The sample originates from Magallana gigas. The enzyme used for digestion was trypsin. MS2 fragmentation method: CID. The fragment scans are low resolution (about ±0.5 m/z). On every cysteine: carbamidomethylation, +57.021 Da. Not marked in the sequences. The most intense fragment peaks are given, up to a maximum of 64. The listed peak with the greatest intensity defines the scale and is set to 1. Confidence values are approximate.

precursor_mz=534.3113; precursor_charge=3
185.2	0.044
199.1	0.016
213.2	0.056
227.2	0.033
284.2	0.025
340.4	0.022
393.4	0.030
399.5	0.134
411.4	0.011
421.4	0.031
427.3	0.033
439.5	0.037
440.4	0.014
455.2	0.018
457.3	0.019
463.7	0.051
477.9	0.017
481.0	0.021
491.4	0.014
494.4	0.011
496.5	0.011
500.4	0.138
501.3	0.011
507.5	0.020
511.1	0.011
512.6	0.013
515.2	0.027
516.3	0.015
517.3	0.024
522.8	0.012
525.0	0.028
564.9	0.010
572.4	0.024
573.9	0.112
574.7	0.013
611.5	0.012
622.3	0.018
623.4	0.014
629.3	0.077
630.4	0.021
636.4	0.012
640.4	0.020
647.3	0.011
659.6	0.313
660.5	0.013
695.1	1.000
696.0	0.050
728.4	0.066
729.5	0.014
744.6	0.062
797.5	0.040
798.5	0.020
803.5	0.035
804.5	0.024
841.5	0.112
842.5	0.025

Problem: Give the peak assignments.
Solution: 695.1 (y_13 2+) | 659.6 (y_12 2+) | 841.5 (y_8) | 728.4 (y_7) | 744.6 (y_14 2+) | 213.2 (b_2) | 185.2 (a_2) | 421.4 (y_8 2+) | 284.2 (b_3) | 842.5 (y_8 13C) | 729.5 (y_7 13C)

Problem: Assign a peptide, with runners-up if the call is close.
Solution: IVAPELHIGPSQIAR (98%)